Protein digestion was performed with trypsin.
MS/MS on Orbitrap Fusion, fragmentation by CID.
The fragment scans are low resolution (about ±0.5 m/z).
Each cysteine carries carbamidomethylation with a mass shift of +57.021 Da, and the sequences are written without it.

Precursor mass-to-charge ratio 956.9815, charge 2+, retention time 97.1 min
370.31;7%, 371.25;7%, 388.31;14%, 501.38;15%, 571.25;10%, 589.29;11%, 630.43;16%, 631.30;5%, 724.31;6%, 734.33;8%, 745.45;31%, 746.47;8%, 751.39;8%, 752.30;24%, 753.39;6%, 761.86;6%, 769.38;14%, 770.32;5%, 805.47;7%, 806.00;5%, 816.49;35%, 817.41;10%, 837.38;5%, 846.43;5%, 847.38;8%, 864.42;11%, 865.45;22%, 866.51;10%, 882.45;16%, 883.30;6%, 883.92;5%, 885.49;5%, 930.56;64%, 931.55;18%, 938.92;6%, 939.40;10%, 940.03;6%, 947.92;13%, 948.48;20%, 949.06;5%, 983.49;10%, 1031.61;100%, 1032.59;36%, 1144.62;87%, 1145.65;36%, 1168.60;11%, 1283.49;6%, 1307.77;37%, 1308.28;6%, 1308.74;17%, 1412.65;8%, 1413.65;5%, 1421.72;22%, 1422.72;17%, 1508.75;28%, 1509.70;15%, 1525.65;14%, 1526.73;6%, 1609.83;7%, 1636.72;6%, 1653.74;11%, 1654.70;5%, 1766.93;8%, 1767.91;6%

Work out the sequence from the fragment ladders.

The precursor is at m/z 956.9815, its charge is 2+, and its neutral mass is 1911.948 Da.

y ions, from the C-terminus, starting at water plus a proton (19.018):
y ion 388.31: +369.29 = unidentified residues
y ion 501.38: +113.07 = L/I
y ion 630.43: +129.05 = E
y ion 745.45: +115.02 = D
y ion 816.49: +71.04 = A
y ion 930.56: +114.07 = N
y ion 1031.61: +101.05 = T
y ion 1144.62: +113.01 = L/I
y ion 1307.77: +163.15 = Y
y ion 1421.72: +113.95 = N
y ion 1508.75: +87.03 = S
y ion 1609.83: +101.08 = T
MH+ exceeds the last y ion by 303.13, corresponding to a gap that could be F + R, or M(+15.99) + R

b ions: N-terminus first, starting mass one proton (1.007):
b ion 769.38: +768.37 = unidentified residues
b ion 882.45: +113.07 = L/I
b ion 983.49: +101.04 = T
b ion 1168.60: +185.11 = a gap that could be A + N, or G + K/Q
b ion 1283.49: +114.89 = D
b ion 1412.65: +129.16 = E
b ion 1525.65: +113.00 = L/I
b ion 1653.74: +128.09 = K/Q
b ion 1766.93: +113.19 = L/I
From the final b ion to the whole peptide (MH+ minus water): 128.02 = K/Q

From these steps alone: [303.13]TSNYLTNADEL(K/Q)L(K/Q). Any L could be I.

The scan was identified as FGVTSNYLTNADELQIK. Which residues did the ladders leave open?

303.13 Da is FGV, whose residues add up to 303.158.
Total: 1911.958 Da calculated, 1911.948 Da from the precursor.

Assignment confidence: confident, 99%
Marked peaks:
370.31  y3-H2O
388.31  y3
501.38  y4
589.29  b6-NH3
630.43  y5
631.30  y5 iso1
745.45  y6
746.47  y6 iso1
751.39  b7-H2O
752.30  b7-NH3
753.39  b7-NH3 iso1
769.38  b7
770.32  b7 iso1
805.47  y14 2+
816.49  y7
817.41  y7 iso1
864.42  b8-H2O
865.45  b8-NH3
866.51  b8-NH3 iso1
882.45  b8
883.30  b8 iso1
930.56  y8
931.55  y8 iso1
947.92  prec-H2O 2+
983.49  b9
1031.61  y9
1032.59  y9 iso1
1144.62  y10
1145.65  y10 iso1
1168.60  b11
1283.49  b12
1307.77  y11
1412.65  b13
1413.65  b13 iso1
1421.72  y12
1422.72  y12 iso1
1508.75  y13
1509.70  y13 iso1
1525.65  b14
1526.73  b14 iso1
1609.83  y14
1636.72  b15-NH3
1653.74  b15
1654.70  b15 iso1
1766.93  b16
1767.91  b16 iso1